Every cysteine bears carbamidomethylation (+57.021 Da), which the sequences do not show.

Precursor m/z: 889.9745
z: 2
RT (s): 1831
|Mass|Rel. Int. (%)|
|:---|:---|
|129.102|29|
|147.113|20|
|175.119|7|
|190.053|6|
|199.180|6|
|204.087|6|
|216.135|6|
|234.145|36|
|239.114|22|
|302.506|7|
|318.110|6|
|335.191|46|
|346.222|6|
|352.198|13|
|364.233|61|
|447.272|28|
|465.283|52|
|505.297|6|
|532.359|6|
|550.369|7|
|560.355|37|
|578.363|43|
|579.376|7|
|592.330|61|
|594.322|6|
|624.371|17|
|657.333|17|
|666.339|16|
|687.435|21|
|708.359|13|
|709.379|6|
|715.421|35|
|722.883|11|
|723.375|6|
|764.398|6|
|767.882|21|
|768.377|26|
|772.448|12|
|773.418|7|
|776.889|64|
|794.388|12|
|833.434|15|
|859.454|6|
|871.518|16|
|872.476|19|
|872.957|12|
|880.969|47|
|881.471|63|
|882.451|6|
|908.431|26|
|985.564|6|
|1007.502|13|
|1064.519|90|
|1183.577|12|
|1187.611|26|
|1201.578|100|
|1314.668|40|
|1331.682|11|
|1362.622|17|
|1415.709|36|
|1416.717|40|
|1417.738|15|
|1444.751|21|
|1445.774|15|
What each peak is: y1 +K at 147.113, y2 +S at 234.145, y3 +T at 335.191, y5 +GL at 505.297, y6 +S at 592.330, y8 +SD at 794.388, y9 +N at 908.431, y10 +V at 1007.502, y11 +G at 1064.519, y12 +H at 1201.578, y13 +L at 1314.668, y14 +T at 1415.709, y14^2 at 708.359, y15^2 +H at 776.889, y16^2 +L at 833.434, b3 +LLH at 364.233, b4 +T at 465.283, b5 +L at 578.363, b6 +H at 715.421, b7 +G at 772.448, b8 +V at 871.518, b9 +N at 985.564, b11 +SD at 1187.611, b13 +SG at 1331.682, b13^2 at 666.339, b14 +L at 1444.751, b14^2 at 722.883, y1-H2O at 129.102, y2-H2O at 216.135, y12-H2O at 1183.577, y15-H2O^2 at 767.882, y15-NH3^2 at 768.377, b3-H2O at 346.222, b4-H2O at 447.272, b5-H2O at 560.355, b13-H2O^2 at 657.333, b15-H2O^2 at 764.398, a2 at 199.180, a5 at 550.369, precursor-H2O^2 at 880.969, precursor-NH3^2 at 881.471, HT internal at 239.114, LHT internal at 352.198, y14+i at 1416.717
Likeliest peptide: LLHTLHGVNSDSGLTSK
Confidence: secure
Not ruled out: n/a
PTMs: none
Theoretical neutral mass: 1777.9323 Da
Precursor error: +1.2 ppm
Intensity explained: 87%
Backbone bonds with an ion: 15 of 16

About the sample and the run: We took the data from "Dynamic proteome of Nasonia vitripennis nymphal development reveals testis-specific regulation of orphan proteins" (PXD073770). The sample under study is from Nasonia vitripennis. The digesting enzyme was trypsin. Measurements were performed with Q Exactive HF as the instrument.